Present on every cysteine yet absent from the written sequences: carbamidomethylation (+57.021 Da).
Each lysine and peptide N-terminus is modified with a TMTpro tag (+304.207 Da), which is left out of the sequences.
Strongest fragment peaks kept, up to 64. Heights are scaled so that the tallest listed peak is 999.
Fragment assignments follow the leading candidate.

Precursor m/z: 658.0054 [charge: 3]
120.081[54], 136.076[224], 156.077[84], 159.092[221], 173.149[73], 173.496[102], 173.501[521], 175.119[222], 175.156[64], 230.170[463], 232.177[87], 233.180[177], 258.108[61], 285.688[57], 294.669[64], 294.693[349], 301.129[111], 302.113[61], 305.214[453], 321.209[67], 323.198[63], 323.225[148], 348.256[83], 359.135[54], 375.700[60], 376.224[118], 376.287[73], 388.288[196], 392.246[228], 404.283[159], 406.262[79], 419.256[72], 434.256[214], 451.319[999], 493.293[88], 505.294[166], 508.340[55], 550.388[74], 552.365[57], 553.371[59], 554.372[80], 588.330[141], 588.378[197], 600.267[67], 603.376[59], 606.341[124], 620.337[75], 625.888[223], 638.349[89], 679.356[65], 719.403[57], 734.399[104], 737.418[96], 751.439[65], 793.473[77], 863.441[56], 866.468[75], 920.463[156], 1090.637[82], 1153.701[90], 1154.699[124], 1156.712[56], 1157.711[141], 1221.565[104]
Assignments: 136.076 is immonium Y; 159.092 is immonium W; 294.693 is y2++; 305.214 is whole tag; 359.135 is int(GWD); 376.224 is y3++; 406.262 is a1+; 434.256 is b1+; 451.319 is y1+; 505.294 is b2+; 588.330 is b3-H2O+; 588.378 is y2+; 606.341 is b3+; 734.399 is b4+; 751.439 is y3+; 863.441 is b5+; 866.468 is y4+; 920.463 is b6+; 1221.565 is b8+
Hits:
  EATQEGWDYHK - 0.99
Mods: only the fixed ones; Molecular formula: C76[13C]14H132N18[15N]4O27; Monoisotopic mass: 1970.9983 Da; Error: -2.0 ppm; Intensity explained: 44%; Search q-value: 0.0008; Taxon: Rattus norvegicus; Order taken from the database: none

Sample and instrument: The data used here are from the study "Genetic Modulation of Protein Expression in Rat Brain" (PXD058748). The analysed material came from Rattus norvegicus. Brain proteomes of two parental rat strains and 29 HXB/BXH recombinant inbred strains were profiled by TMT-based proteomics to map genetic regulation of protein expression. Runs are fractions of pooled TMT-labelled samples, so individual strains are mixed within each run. Recorded for this sample: material: whole brain. The protease here was trypsin. Data were collected with HCD fragmentation on Orbitrap Fusion.